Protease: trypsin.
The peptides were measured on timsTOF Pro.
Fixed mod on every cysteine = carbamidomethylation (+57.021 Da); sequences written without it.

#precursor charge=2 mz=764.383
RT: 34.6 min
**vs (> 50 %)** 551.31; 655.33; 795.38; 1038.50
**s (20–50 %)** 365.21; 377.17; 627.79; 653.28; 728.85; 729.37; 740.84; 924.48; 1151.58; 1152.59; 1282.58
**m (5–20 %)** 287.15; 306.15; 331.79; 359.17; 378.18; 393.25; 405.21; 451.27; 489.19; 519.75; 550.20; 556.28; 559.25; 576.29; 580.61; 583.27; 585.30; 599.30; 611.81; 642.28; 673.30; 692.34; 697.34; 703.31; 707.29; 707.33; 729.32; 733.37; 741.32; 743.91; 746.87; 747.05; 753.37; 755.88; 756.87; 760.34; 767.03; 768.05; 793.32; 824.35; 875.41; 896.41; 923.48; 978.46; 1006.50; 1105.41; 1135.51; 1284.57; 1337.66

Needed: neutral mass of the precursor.
By the relation M = (m/z − 1.00728) × 2, M is 1526.751 Da.

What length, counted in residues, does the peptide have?
Peptide length = 14 residues.

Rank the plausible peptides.
AFSALDKEDTGFVK - 99%

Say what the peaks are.
y3: 393.25
y5: 551.31
y7: 795.38
y8: 923.48
y9: 1038.50
y9(2+): 519.75
y10: 1151.58
y10(2+): 576.29
y11(2+): 611.81
y12(2+): 655.33
y13(2+): 728.85
b3: 306.15
b4: 377.17
b7: 733.37
b11: 1135.51
b12: 1282.58
b4-H2O: 359.17
b11-H2O(2+): 559.25
precursor-NH3(2+): 755.88
internal TGFV: 405.21
y10 M+1: 1152.59

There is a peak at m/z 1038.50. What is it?
The identity of the m/z 1038.50 peak is y9: the last 9 residues (DKEDTGFVK), charge 1+.

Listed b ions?
b3, b4, b7, b11 and b12.